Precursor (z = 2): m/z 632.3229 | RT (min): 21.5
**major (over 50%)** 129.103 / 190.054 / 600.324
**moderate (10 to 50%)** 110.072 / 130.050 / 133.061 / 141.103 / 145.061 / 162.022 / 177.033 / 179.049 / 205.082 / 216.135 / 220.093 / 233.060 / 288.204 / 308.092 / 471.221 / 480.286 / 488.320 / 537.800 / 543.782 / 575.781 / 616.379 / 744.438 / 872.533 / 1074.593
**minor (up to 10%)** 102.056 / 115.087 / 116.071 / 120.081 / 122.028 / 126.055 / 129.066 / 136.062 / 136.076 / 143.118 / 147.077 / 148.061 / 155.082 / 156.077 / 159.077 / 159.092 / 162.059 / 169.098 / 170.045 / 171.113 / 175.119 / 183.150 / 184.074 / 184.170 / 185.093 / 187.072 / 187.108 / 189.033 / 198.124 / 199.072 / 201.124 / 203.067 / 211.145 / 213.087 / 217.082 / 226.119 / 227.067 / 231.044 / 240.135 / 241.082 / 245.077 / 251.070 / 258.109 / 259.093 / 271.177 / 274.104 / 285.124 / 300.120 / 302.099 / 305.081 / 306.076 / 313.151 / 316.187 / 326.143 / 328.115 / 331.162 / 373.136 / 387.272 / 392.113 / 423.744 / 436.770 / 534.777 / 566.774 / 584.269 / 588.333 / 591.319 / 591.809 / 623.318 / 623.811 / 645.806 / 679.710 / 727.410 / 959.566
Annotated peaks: 288.204: y2; 387.272: y3; 488.320: y4; 616.379: y5; 744.438: y6; 872.533: y7; 436.770: y7 2+; 959.566: y8; 480.286: y8 2+; 1074.593: y9; 537.800: y9 2+; 190.054: b1; 305.081: b2; 392.113: b3; 566.774: b9 2+; 271.177: y2-NH3; 727.410: y6-NH3; 241.082: b2-CH4SO; 328.115: b3-CH4SO; 584.269: b5-CH4SO; 162.059: a1; 600.324: parent-CH4SO 2+; 623.318: parent-H2O 2+; 623.811: parent-NH3 2+; 313.151: int(DSK-H2O); 331.162: int(DSK)
Peptide call: [+42.0106]-M[+15.9949]DSKQQTVRL
Match confidence: 0.99
Modified residues: acetylation on the N-terminus and oxidation on M1
Chemical formula: C51H90N16O19S
Theoretical neutral mass: 1262.6289 Da
Error: +1.9 ppm
Intensity explained: 40%
Backbone bonds with an ion: 9 of 9
Organism: Mus musculus

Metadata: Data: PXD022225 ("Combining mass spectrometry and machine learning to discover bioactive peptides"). The specimen is from Mus musculus. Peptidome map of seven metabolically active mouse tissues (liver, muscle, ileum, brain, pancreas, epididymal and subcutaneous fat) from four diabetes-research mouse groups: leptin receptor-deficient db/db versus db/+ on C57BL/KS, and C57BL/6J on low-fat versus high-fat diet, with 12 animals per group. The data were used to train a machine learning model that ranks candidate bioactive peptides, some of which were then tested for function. Experimental condition: material: liver; strain: C57BL/KS; genotype: Lepr db/+; health: lean control; time: age 15 weeks. No digest: the peptides were measured without adding a protease. Fragmentation mode: HCD.